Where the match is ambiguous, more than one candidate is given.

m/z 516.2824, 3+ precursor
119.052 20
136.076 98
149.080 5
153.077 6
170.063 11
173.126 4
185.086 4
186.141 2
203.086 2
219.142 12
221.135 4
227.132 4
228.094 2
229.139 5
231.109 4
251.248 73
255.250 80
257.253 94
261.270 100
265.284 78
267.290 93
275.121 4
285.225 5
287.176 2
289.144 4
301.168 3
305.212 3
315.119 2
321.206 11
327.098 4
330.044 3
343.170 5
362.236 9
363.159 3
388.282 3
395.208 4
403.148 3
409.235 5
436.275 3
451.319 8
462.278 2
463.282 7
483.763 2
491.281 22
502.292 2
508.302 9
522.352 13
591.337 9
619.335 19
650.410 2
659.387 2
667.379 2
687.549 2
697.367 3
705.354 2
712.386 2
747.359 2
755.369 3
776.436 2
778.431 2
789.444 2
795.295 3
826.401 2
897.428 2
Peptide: (tmtpro)-GEQYDQAK(tmtpro)
Match probability: 0.99
Other possibilities: none close
PTMs: a TMTpro tag on the N-terminus and a TMTpro tag on K8 | Elemental formula: C55[13C]14H109N13[15N]4O22 | Share of listed intensity explained: 21% | Bonds covered: 6 of 7 | Measured neutral mass: 1545.825 Da | Residues the ladder does not order: Y4-D5
Peak assignments: immonium Y = 136.076, b2 = 491.281, b3 = 619.335, y2 = 522.352, b1 = 362.236, a3 = 591.337, y1 = 451.319, a2 = 463.282, intact tag = 305.212, b5 = 897.428, y3 = 650.410

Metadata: The material is from Cricetulus griseus. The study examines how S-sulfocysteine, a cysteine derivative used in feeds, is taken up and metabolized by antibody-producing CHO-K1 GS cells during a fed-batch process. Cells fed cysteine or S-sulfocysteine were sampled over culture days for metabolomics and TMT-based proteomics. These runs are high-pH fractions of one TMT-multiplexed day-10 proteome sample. Enzyme: trypsin. The instrument used was timsTOF Pro.